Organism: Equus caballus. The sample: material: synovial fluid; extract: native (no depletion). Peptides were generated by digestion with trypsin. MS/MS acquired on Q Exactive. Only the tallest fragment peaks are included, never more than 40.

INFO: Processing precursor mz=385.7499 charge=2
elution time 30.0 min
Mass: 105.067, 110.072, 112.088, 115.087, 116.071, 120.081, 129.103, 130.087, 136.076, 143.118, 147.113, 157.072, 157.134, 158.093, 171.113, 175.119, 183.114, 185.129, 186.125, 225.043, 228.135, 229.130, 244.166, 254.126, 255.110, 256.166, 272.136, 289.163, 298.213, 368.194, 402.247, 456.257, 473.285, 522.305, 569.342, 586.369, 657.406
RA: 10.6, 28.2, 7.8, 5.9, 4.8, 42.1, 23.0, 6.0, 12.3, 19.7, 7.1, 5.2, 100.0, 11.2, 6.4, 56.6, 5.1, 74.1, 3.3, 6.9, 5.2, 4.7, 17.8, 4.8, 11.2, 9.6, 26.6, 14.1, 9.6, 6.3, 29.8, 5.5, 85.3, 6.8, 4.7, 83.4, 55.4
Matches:
* LALALNR - 99%
Modified residues: none
Calculated mass: 769.4810 Da
Mass error: +5.5 ppm
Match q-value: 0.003
Specificity: one end was not made by the enzyme
Residues whose order the peaks leave open: none
Fragment matches:
| m/z | ion |
|---|---|
| 175.119 | y1 +R |
| 289.163 | y2 +N |
| 402.247 | y3 +L |
| 473.285 | y4 +A |
| 586.369 | y5 +L |
| 657.406 | y6 +A |
| 185.129 | b2 +LA |
| 298.213 | b3 +L |
| 158.093 | y1-NH3 |
| 272.136 | y2-NH3 |
| 456.257 | y4-NH3 |
| 569.342 | y5-NH3 |
| 157.134 | a2 |
| 228.135 | int(LN) |
| 256.166 | int(ALA) |
| 112.088 | immonium R-NH3 |